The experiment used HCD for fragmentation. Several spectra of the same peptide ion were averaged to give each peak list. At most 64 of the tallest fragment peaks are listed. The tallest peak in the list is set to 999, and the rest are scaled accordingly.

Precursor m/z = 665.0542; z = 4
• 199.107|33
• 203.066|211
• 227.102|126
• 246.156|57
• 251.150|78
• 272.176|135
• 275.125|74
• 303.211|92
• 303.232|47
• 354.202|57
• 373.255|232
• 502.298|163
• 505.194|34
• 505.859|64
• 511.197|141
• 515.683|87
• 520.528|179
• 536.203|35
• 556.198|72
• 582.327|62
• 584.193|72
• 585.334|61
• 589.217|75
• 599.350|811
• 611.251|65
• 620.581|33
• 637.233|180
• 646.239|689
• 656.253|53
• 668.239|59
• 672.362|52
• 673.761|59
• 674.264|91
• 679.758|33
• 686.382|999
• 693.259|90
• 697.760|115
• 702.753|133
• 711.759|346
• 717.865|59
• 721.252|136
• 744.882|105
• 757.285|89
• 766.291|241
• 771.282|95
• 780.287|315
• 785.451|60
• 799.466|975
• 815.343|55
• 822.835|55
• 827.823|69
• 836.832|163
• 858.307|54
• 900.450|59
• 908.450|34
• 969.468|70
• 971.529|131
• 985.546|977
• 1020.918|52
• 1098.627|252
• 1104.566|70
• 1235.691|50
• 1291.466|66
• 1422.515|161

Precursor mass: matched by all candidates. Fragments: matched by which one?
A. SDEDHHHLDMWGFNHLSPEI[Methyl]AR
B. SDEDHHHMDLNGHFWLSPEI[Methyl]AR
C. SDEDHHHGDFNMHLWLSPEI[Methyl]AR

Candidate C: SDEDHHHGDFNMHLWLSPEI[Methyl]AR. Matched fragment ions of the b and y series: 11 for A, 13 for B and 23 for C.

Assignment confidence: 99%
Fragment annotation: 246.156 y2, 373.255 y3, 502.298 y4, 599.350 y5, 686.382 y6, 799.466 y7, 985.546 y8, 1098.627 y9, 1235.691 y10, 900.450 y15(2+), 203.066 b2, 584.193 b5, 721.252 b6, 858.307 b7, 515.683 b9(2+), 589.217 b10(2+), 1291.466 b11, 646.239 b11(2+), 1422.515 b12, 711.759 b12(2+), 780.287 b13(2+), 520.528 b13(3+), 836.832 b14(2+), 582.327 y5-NH3, 637.233 b11-H2O(2+), 702.753 b12-H2O(2+), 771.282 b13-H2O(2+), 827.823 b14-H2O(2+), 1020.918 b17-H2O(2+), 556.198 a5, 693.259 a6, 199.107 int PE-CO, 227.102 int PE, 251.150 int HL, 275.125 int HH, 354.202 int PEI[Methyl]